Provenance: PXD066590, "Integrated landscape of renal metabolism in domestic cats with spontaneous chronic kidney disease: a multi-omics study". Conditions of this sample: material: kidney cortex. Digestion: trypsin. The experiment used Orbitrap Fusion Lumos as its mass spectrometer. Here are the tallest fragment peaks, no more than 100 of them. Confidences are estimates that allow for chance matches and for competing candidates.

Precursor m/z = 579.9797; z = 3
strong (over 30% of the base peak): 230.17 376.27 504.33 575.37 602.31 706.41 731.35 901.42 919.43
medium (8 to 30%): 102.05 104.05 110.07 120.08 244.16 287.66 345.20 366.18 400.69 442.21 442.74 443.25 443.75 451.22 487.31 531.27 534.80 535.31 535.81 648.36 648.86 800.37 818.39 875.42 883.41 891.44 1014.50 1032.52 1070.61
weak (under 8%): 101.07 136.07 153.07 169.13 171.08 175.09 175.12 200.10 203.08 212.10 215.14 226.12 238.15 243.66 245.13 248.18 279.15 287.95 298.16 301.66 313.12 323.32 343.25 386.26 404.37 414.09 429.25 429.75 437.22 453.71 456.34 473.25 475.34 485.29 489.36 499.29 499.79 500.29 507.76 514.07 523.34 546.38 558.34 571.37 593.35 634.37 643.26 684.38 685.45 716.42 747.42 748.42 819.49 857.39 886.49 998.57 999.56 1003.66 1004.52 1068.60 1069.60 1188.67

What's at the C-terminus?
It is lysine (K).

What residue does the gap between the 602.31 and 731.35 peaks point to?
They sit 129.04 apart, and that matches glutamate (E) (residue mass 129.04).

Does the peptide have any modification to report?
Yes. Modification(s): a TMT 6/10/11-plex tag on the N-terminus and a TMT 6/10/11-plex tag on K11.

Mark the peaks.
101.07: Q immonium, 102.05: E immonium, 104.05: M immonium, 175.09: int. MA-CO, 200.10: int. AQ, 203.08: int. MA, 215.14: int. TL, 230.17: tag ion, 244.16: y2-NH3 2+, 245.13: int. LM, 345.20: b1, 376.27: y1, 487.31: y2-NH3, 504.33: y2, 531.27: b2, 558.34: y3-NH3, 575.37: y3, 602.31: b3, 706.41: y4, 731.35: b4, 800.37: b5-H2O, 818.39: b5, 819.49: y5, 891.44: a6, 901.42: b6-H2O, 919.43: b6, 1004.52: a7, 1014.50: b7-H2O, 1032.52: b7

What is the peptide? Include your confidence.
[TMT6plex]-DWAESTLMAQK[TMT6plex]
Assignment confidence: 99%

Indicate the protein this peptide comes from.
Coagulation factor X (F10, A0ABI7Y8P5), residues 350 to 360.

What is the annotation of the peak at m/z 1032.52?
m/z 1032.52 = b7; the first 7 residues (DWAESTL), charge 1+.

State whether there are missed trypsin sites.
Missed cleavages: none.

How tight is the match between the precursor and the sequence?
The computed m/z is 579.9797; the error is therefore 0.0 ppm.